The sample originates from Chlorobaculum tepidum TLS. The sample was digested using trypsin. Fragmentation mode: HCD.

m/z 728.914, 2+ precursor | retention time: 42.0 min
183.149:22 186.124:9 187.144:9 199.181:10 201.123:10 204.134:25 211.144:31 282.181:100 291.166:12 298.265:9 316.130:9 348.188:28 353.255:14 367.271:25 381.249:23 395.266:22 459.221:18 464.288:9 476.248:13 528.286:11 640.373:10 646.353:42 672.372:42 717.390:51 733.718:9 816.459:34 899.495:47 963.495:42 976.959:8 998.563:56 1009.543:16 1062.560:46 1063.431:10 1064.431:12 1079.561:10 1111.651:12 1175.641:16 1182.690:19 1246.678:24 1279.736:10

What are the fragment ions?
m/z 282.181: b3
m/z 998.563: y11-CH4SO
m/z 717.390: y8
m/z 899.495: y10-CH4SO
m/z 1062.560: y11
m/z 963.495: y10
m/z 646.353: y7
m/z 672.372: y14 2+
m/z 816.459: y9
m/z 211.144: b2
m/z 348.188: y4
m/z 204.134: y2
m/z 367.271: a4
m/z 1246.678: y13
m/z 381.249: int(PAIV)
m/z 395.266: b4
m/z 183.149: a2
m/z 1182.690: y13-CH4SO
m/z 459.221: y5-NH3
m/z 1175.641: y12
m/z 476.248: y5
m/z 291.166: y3
m/z 1111.651: y12-CH4SO
m/z 528.286: int(PAIVM[Oxidation])
m/z 1279.736: y14-CH4SO
m/z 640.373: y14-CH4SO 2+
m/z 186.124: y2-H2O

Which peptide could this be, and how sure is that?
IPAIVM[Oxidation]VAGLQGSGK
Reliability: secure, 99%

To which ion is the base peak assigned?
mz=282.181; ion=b3; description=the first 3 residues (IPA), charge 1+

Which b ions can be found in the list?
b2, b3 and b4.